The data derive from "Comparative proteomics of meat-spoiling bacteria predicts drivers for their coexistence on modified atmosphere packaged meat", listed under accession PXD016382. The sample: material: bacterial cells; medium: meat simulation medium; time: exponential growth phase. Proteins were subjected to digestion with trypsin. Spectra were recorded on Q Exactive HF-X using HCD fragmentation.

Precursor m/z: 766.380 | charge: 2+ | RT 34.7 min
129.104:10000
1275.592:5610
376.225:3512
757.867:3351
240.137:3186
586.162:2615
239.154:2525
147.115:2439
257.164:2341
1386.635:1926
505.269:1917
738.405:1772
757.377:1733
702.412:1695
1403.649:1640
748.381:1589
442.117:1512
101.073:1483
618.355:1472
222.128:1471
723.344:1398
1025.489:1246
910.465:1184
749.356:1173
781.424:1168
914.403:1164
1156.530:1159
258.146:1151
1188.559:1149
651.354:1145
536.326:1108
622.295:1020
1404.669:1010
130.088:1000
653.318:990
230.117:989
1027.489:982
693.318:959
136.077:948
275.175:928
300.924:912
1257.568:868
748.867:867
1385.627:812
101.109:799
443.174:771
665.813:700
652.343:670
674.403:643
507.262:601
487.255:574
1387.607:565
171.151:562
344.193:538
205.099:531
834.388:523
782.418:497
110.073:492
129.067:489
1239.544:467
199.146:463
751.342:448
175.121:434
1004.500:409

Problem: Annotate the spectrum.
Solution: [(147.115, "y1+"), (275.175, "y2+"), (376.225, "y3+"), (505.269, "y4+"), (618.355, "y5+"), (781.424, "y6+"), (910.465, "y7+"), (1025.489, "y8+"), (1188.559, "y9+"), (1275.592, "y10+"), (1403.649, "y11+"), (257.164, "b2+"), (344.193, "b3+"), (507.262, "b4+"), (622.295, "b5+"), (751.342, "b6+"), (914.403, "b7+"), (1027.489, "b8+"), (1156.530, "b9+"), (1257.568, "b10+"), (1385.627, "b11+"), (693.318, "b11++"), (129.104, "y1-H2O+"), (130.088, "y1-NH3+"), (258.146, "y2-NH3+"), (487.255, "y4-H2O+"), (1386.635, "y11-NH3+"), (239.154, "b2-H2O+"), (240.137, "b2-NH3+"), (101.109, "a1+"), (723.344, "a6+"), (757.377, "precursor-H2O++"), (757.867, "precursor-NH3++"), (230.117, "TQ internal"), (101.073, "immonium Q"), (136.077, "immonium Y")]

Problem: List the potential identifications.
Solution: KQSYDEYLETQK
Probability: 99%

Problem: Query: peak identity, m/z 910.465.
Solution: The annotation at m/z 910.465 is y7+, which stands for the last 7 residues (EYLETQK), charge 1+.

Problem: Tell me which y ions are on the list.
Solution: y1, y2, y3, y4, y5, y6, y7, y8, y9, y10 and y11.